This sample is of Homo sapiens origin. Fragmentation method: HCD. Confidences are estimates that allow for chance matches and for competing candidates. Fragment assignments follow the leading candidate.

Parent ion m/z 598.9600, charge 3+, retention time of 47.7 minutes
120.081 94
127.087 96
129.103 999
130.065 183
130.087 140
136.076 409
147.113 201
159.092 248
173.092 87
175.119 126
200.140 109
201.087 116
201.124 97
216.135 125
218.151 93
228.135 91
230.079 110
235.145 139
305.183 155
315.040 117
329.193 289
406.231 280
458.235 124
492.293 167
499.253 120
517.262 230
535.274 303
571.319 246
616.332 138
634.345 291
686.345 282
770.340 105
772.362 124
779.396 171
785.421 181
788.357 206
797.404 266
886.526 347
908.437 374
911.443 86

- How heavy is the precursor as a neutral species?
  Neutral mass = 3 × (m/z − 1.00728) = 1793.858 Da.

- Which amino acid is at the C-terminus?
  Lysine, written K.

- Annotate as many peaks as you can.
  y1-H2O+ (129.103), immonium Y (136.076), y5+ (535.274), y6+ (634.345), a3+ (329.193), y4+ (406.231), y7+ (797.404), immonium W (159.092), y5-H2O+ (517.262), y1+ (147.113), y7-H2O+ (779.396), y3+ (305.183), y1-NH3+ (130.087), y6-H2O+ (616.332), internal AE (201.087), y2-H2O+ (200.140), y2-NH3+ (201.124), y2+ (218.151), internal AE-CO (173.092), y8+ (911.443)

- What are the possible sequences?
  - RAEQWNVNYVETSAK (confidence 90%)

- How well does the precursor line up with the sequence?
  m/z (calc) = 598.9638; error = -6.4 ppm.